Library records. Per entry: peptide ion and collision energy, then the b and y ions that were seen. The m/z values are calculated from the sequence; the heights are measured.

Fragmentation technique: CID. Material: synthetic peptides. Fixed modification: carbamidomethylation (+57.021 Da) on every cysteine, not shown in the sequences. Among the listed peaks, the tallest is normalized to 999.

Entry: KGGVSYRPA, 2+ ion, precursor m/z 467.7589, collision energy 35
• 186.124[30] "b2"
• 187.108[120] "y2"
• 297.156[80] "y5++"
• 342.214[90] "b4"
• 343.209[60] "y3"
• 374.709[90] "b7++"
• 403.711[50] "y8++"
• 423.235[40] "b8++"
• 429.246[90] "b5"
• 506.272[90] "y4"
• 592.309[20] "b6"
• 593.304[410] "y5"
• 692.373[40] "y6"
• 748.410[80] "b7"
• 749.394[210] "y7"
• 806.416[999] "y8"

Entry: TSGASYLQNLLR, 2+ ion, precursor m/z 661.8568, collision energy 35
• 246.108[40] "b3"
• 288.203[260] "y2"
• 317.146[120] "b4"
• 401.287[120] "y3"
• 404.178[70] "b5"
• 460.272[80] "y7++"
• 503.788[80] "y8++"
• 515.330[509] "y4"
• 539.306[50] "y9++"
• 567.241[410] "b6"
• 611.333[90] "y11++"
• 643.389[999] "y5"
• 680.325[110] "b7"
• 756.473[919] "y6"
• 808.384[140] "b8"
• 919.536[659] "y7"
• 922.427[50] "b9"
• 1006.568[819] "y8"
• 1035.510[160] "b10"
• 1077.605[90] "y9"
• 1134.627[210] "y10"
• 1148.595[170] "b11"

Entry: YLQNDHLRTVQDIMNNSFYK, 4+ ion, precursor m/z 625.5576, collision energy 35
• 277.155[30] "b2"
• 310.176[20] "y2"
• 386.685[30] "y6++"
• 452.205[160] "y7++"
• 457.245[40] "y3"
• 495.248[310] "b12+++"
• 532.943[50] "b13+++"
• 544.277[60] "y4"
• 566.261[10] "y9++"
• 571.291[10] "b9++"
• 576.623[20] "b14+++"
• 576.963[60] "y14+++"
• 614.637[70] "b15+++"
• 652.651[60] "b16+++"
• 658.320[90] "y5"
• 660.991[20] "y16+++"
• 681.662[30] "b17+++"
• 684.855[50] "b11++"
• 699.006[20] "y17+++"
• 730.348[30] "y12++"
• 730.685[30] "b18+++"
• 741.692[40] "y18+++"
• 742.368[999] "b12++"
• 772.362[330] "y6"
• 779.387[40] "y19+++"
• 785.039[60] "b19+++"
• 798.910[749] "b13++"
• 808.398[10] "y13++"
• 864.430[120] "b14++"
• 903.403[290] "y7"
• 921.452[40] "b15++"
• 1021.989[10] "b17++"
• 1095.523[10] "b18++"

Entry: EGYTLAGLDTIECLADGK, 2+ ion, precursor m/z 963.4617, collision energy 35
• 319.161[50] "y3"
• 390.198[80] "y4"
• 451.182[20] "b4"
• 503.282[50] "y5"
• 564.266[50] "b5"
• 617.803[200] "y11++"
• 635.304[90] "b6"
• 646.314[30] "y12++"
• 663.313[180] "y6"
• 692.325[30] "b7"
• 738.374[30] "y14++"
• 788.898[90] "y15++"
• 792.356[400] "y7"
• 805.409[90] "b8"
• 870.430[40] "y16++"
• 898.940[10] "y17++"
• 905.440[140] "y8"
• 920.436[90] "b9"
• 1006.487[220] "y9"
• 1021.484[40] "b10"
• 1121.514[689] "y10"
• 1134.568[50] "b11"
• 1234.598[200] "y11"
• 1263.610[70] "b12"
• 1291.620[999] "y12"
• 1362.657[609] "y13"
• 1423.641[30] "b13"
• 1475.741[110] "y14"
• 1536.725[110] "b14"
• 1576.789[40] "y15"
• 1607.762[60] "b15"
• 1722.789[60] "b16"

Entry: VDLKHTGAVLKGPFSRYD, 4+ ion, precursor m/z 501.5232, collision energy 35
• 215.103[100] "b2"
• 228.644[10] "b4++"
• 297.108[20] "y2"
• 344.158[20] "y5++"
• 345.538[10] "b10+++"
• 347.698[20] "b6++"
• 361.526[10] "y9+++"
• 376.208[30] "b7++"
• 388.236[40] "b11+++"
• 392.685[70] "y6++"
• 394.549[10] "y10+++"
• 407.243[10] "b12+++"
• 411.727[20] "b8++"
• 421.196[160] "y7++"
• 437.235[10] "y12+++"
• 439.594[30] "b13+++"
• 453.209[30] "y3"
• 456.282[20] "b4"
• 461.261[110] "b9++"
• 470.917[80] "y13+++"
• 485.243[80] "y8++"
• 488.617[40] "b14+++"
• 516.604[70] "y14+++"
• 517.628[40] "b15+++"
• 517.803[30] "b10++"
• 540.241[60] "y4"
• 541.785[110] "y9++"
• 559.302[110] "y15+++"
• 569.662[20] "b16+++"
• 581.851[60] "b11++"
• 591.319[999] "y10++"
• 593.341[70] "b5"
• 596.997[340] "y16+++"
• 610.362[30] "b12++"
• 624.016[150] "b17+++"
• 626.838[90] "y11++"
• 635.339[240] "y17+++"
• 655.349[170] "y12++"
• 658.888[30] "b13++"
• 687.310[70] "y5"
• 705.872[90] "y13++"
• 774.402[190] "y14++"
• 775.938[70] "b15++"
• 784.362[40] "y6"
• 841.384[120] "y7"

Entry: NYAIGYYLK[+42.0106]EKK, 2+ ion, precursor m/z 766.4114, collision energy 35
• 275.208[40] "y2"
• 278.114[180] "b2"
• 349.151[380] "b3"
• 404.250[20] "y3"
• 462.235[40] "b4"
• 519.256[20] "b5"
• 535.798[40] "y8++"
• 574.356[80] "y4"
• 592.340[90] "y9++"
• 627.858[340] "y10++"
• 682.320[30] "b6"
• 687.440[90] "y5"
• 693.359[10] "b11++"
• 709.390[90] "y11++"
• 845.383[20] "b7"
• 850.503[170] "y6"
• 958.467[20] "b8"
• 1013.567[150] "y7"
• 1070.588[999] "y8"
• 1128.572[30] "b9"
• 1183.672[320] "y9"
• 1254.709[180] "y10"
• 1257.615[100] "b10"
• 1385.710[30] "b11"

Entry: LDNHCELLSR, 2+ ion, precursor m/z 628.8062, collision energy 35
• 229.118[20] "b2"
• 262.151[70] "y2"
• 343.161[20] "b3"
• 375.235[90] "y3"
• 457.729[190] "y7++"
• 480.220[90] "b4"
• 488.319[210] "y4"
• 498.234[160] "b8++"
• 514.751[999] "y8++"
• 541.750[20] "b9++"
• 572.264[230] "y9++"
• 617.362[180] "y5"
• 640.251[40] "b5"
• 769.293[90] "b6"
• 777.392[480] "y6"
• 882.377[70] "b7"
• 914.451[130] "y7"
• 995.461[100] "b8"
• 1028.494[30] "y8"
• 1082.494[40] "b9"

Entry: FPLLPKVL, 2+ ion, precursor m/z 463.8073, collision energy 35
• 231.170[70] "y2"
• 245.128[170] "b2"
• 341.747[10] "y6++"
• 358.213[130] "b3"
• 359.265[40] "y3"
• 390.273[999] "y7++"
• 398.260[170] "b7++"
• 456.318[509] "y4"
• 471.297[100] "b4"
• 569.402[220] "y5"
• 682.486[420] "y6"
• 696.444[120] "b6"
• 779.539[50] "y7"
• 795.513[70] "b7"

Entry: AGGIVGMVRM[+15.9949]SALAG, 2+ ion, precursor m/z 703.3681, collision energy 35
• 260.160[20] "y3"
• 299.171[30] "b4"
• 398.240[50] "b5"
• 418.230[20] "y5"
• 455.261[10] "b6"
• 476.241[20] "y9++"
• 494.757[20] "b10++"
• 538.273[40] "b11++"
• 554.286[40] "y11++"
• 565.265[210] "y6"
• 573.792[440] "b12++"
• 586.302[50] "b7"
• 610.828[70] "y12++"
• 630.334[789] "b13++"
• 639.339[40] "y13++"
• 665.852[999] "b14++"
• 667.850[60] "y14++"
• 685.370[500] "b8"
• 721.366[80] "y7"
• 820.435[50] "y8"
• 841.471[40] "b9"
• 951.475[40] "y9"
• 988.507[40] "b10"
• 1008.497[110] "y10"
• 1075.539[40] "b11"
• 1107.565[50] "y11"
• 1146.576[180] "b12"
• 1259.660[10] "b13"